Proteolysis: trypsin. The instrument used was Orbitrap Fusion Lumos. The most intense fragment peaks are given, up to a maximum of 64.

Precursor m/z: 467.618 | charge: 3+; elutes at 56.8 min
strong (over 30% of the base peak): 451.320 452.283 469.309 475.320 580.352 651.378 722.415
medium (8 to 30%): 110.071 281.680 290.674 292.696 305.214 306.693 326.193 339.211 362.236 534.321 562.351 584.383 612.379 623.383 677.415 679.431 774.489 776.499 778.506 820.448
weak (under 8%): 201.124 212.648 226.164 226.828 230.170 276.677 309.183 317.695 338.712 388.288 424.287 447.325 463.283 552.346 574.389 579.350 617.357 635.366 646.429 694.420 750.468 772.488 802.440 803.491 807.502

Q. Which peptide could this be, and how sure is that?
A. [+304.2071]-FQAAVEK[+304.2071] [high]

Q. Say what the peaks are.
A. {"y1+": 451.320, "y1++": 226.164, "y3+": 679.431, "y4+": 750.468, "b1+": 452.283, "b3+": 651.378, "b4+": 722.415, "y2-H2O+": 562.351, "y2-H2O++": 281.680, "y5-H2O+": 803.491, "a1+": 424.287, "a2+": 552.346, "a3+": 623.383, "a4+": 694.420, "intact tag": 305.214}